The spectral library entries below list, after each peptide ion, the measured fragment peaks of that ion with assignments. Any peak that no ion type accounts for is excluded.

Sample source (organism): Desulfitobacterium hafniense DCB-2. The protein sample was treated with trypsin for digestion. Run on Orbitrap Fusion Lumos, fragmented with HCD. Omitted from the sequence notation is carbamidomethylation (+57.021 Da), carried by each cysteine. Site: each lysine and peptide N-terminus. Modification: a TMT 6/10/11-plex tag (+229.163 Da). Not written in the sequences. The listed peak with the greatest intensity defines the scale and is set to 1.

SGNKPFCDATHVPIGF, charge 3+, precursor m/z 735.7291
  110.072 / 1.00 <immonium H>
  120.082 / 0.08 <immonium F>
  183.150 / 0.97 <int. PI-CO>
  211.145 / 0.31 <int. PI>
  230.172 / 0.17 <tag ion>
  268.167 / 0.11 <int. PIG>
  336.192 / 0.07 <y3>
  423.269 / 0.23 <b4(2+)>
  433.247 / 0.20 <y4>
  545.331 / 0.10 <b6(2+)>
  682.860 / 0.64 <b8(2+)>
  718.379 / 0.37 <b9(2+)>
  759.897 / 0.35 <b10-H2O(2+)>
  760.399 / 0.37 <b10-H2O(2+) M+1>
  768.903 / 0.51 <b10(2+)>
  769.404 / 0.56 <b10(2+) M+1>
  837.434 / 0.08 <b11(2+)>
  845.528 / 0.11 <b4>
  1364.718 / 0.07 <b8>
  1365.715 / 0.08 <b8 M+1>
How sure: 99%

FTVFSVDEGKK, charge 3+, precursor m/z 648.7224
  120.081 / 0.09 <immonium F>
  230.171 / 1.00 <tag ion>
  349.246 / 0.16 <a1>
  376.278 / 0.23 <y1>
  377.241 / 0.24 <b1>
  395.783 / 0.12 <y3(2+)>
  460.305 / 0.37 <y4(2+)>
  478.289 / 0.28 <b2>
  549.363 / 0.08 <a3>
  577.358 / 0.24 <b3>
  684.404 / 0.13 <y8(2+)>
  724.426 / 0.17 <b4>
  784.462 / 0.12 <y10(2+)>
  784.961 / 0.15 <y10(2+) M+1>
  790.559 / 0.09 <y3>
  811.460 / 0.15 <b5>
  919.602 / 0.10 <y4>
  1025.555 / 0.25 <b7>
  1034.629 / 0.12 <y5>
  1220.731 / 0.13 <y7>
  1367.798 / 0.10 <y8>
How sure: 99%

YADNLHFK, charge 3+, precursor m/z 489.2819
  110.072 / 0.93 <immonium H>
  120.081 / 0.05 <immonium F>
  136.076 / 0.07 <immonium Y>
  230.171 / 0.59 <tag ion>
  257.141 / 0.04 <int. HF-CO>
  285.136 / 0.05 <int. HF>
  330.707 / 0.15 <y3(2+)>
  365.241 / 0.05 <a1>
  376.278 / 0.78 <y1>
  393.236 / 0.12 <b1>
  464.274 / 0.11 <b2>
  523.348 / 1.00 <y2>
  579.301 / 0.67 <b3>
  660.407 / 0.22 <y3>
  665.350 / 0.10 <a4>
  693.345 / 0.87 <b4>
  778.434 / 0.23 <a5>
  806.429 / 0.26 <b5>
How sure: 99%

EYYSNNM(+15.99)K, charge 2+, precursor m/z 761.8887
  230.171 / 1.00 <tag ion>
  331.220 / 0.28 <a1>
  359.215 / 0.51 <b1>
  376.278 / 0.25 <y1>
  459.316 / 0.13 <y2-CH4SO>
  494.284 / 0.24 <a2>
  522.279 / 0.38 <b2>
  573.358 / 0.11 <y3-CH4SO>
  657.348 / 0.17 <a3>
  685.343 / 0.25 <b3>
  687.402 / 0.10 <y4-CH4SO>
  729.889 / 0.81 <p-CH4SO(2+)>
  752.880 / 0.15 <p-H2O(2+)>
  772.376 / 0.17 <b4>
  774.434 / 0.23 <y5-CH4SO>
  858.423 / 0.11 <a5>
  886.419 / 0.20 <b5>
  937.497 / 0.13 <y6-CH4SO>
  972.467 / 0.22 <a6>
  1000.461 / 0.17 <b6>
  1100.560 / 0.15 <y7-CH4SO>
How sure: 99%